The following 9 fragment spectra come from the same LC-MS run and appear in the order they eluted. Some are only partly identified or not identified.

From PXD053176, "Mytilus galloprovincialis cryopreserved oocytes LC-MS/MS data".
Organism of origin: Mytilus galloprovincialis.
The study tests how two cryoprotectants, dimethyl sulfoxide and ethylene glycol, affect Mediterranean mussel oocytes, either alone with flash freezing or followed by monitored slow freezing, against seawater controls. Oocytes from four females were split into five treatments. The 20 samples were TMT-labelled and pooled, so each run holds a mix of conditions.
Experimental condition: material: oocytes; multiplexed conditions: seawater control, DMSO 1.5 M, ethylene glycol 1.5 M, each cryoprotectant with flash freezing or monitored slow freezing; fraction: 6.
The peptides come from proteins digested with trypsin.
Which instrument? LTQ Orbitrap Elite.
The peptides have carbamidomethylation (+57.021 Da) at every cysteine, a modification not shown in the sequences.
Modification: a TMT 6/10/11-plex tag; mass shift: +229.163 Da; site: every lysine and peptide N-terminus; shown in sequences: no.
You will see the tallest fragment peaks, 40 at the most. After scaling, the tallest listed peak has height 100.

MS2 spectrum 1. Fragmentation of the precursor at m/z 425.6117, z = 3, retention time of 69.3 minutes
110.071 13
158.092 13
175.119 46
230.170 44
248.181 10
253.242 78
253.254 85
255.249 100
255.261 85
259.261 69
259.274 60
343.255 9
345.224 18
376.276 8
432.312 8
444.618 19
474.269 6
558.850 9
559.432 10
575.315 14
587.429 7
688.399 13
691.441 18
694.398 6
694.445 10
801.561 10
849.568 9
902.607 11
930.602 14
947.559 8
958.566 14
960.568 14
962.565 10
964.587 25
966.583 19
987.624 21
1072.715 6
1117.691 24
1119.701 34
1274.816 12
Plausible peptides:
- KITEGLR - 95%
Ion assignments:
y1-NH3: 158.092
y1: 175.119
cleaved tag: 230.170
y3: 345.224
y4: 474.269
a1: 559.432
y5: 575.315
b1: 587.429
y6: 688.399
b3: 801.561
a4: 902.607
b4: 930.602
b5: 987.624
precursor: 1274.816

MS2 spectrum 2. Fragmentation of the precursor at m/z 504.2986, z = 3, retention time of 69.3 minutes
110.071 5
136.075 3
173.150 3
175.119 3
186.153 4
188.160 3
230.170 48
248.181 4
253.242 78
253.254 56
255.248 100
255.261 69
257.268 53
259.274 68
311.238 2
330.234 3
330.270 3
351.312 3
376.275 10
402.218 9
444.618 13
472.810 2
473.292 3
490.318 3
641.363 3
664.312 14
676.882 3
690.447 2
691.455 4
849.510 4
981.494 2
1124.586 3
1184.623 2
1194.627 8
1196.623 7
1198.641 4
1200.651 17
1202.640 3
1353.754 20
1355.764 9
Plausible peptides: no peptide assigned

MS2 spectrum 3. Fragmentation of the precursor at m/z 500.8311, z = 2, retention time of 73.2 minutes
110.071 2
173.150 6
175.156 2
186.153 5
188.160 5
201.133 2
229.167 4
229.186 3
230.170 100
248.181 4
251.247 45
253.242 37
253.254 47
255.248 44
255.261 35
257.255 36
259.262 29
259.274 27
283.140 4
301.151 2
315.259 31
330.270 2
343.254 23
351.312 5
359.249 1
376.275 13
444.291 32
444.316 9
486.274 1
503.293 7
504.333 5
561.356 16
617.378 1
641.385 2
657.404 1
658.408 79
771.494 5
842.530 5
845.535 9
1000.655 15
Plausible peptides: no reliable match

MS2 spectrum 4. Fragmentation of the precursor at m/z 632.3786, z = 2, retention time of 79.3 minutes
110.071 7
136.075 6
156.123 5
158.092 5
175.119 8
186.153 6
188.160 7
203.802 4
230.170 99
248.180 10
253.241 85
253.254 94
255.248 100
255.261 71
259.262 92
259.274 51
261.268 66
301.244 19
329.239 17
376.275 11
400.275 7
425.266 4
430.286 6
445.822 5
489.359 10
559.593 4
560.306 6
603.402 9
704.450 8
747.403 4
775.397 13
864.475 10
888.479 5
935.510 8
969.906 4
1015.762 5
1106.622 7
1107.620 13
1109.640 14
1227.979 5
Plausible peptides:
- VACTNLK - 90%
Ion assignments:
cleaved tag: 230.170
a1: 301.244
b1: 329.239
y1: 376.275
b2: 400.275
y2: 489.359
b3: 560.306
y3: 603.402
y4: 704.450
a5: 747.403
b5: 775.397
y5: 864.475
b6: 888.479
y6: 935.510

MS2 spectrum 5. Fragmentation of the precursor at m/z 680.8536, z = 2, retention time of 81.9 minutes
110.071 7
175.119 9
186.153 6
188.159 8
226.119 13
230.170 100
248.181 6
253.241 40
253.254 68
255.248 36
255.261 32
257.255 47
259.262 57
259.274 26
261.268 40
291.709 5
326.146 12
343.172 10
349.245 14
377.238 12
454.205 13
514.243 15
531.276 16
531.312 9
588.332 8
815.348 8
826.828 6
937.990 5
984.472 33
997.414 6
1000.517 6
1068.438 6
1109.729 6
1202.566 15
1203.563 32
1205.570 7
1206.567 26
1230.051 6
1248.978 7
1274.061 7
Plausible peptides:
- FPGGNQPQMR - 75%
Ion assignments:
y1: 175.119
cleaved tag: 230.170
a1: 349.245
b1: 377.238
y4-NH3: 514.243
y4: 531.276
b3: 531.312
b4: 588.332
y9: 984.472

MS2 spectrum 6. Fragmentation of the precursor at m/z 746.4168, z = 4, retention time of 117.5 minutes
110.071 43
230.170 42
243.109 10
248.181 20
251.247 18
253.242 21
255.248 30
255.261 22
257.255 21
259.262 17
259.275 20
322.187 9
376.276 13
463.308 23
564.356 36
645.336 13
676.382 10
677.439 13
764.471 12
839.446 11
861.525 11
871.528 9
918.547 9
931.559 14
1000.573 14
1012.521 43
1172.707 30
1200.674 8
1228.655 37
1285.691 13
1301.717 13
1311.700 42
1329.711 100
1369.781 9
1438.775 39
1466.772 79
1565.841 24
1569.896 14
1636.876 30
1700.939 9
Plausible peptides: none found

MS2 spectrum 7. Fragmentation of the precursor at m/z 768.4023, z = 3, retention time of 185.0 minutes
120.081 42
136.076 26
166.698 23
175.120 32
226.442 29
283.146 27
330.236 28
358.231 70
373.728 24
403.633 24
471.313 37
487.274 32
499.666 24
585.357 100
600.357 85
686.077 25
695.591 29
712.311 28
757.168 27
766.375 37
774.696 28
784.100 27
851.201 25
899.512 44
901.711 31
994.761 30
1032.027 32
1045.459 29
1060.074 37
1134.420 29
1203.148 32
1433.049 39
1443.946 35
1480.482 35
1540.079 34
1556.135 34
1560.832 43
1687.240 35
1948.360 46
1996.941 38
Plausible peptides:
- QINISNLTNFYESDIFR - 70%
Ion assignments:
imm F: 120.081
imm Y: 136.076
y1: 175.120
a1: 330.236
b1: 358.231
b2: 471.313
b3: 585.357
y6: 766.375
b6: 899.512

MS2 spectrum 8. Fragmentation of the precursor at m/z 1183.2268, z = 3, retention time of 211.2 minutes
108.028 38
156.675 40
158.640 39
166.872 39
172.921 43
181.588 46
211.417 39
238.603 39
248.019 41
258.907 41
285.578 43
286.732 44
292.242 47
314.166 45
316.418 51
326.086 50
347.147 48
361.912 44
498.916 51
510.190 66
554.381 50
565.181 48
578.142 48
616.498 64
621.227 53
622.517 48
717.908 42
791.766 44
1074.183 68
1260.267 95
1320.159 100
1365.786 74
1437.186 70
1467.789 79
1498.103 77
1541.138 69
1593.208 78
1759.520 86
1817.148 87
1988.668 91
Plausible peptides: no peptide assigned

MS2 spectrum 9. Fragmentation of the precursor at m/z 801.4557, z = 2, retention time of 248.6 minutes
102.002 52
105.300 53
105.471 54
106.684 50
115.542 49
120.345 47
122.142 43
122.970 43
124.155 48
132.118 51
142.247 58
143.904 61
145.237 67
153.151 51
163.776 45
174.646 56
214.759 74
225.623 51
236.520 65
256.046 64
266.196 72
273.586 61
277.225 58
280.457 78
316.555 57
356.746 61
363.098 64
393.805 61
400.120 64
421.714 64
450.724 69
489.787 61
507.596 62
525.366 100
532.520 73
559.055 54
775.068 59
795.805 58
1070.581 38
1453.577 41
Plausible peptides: unknown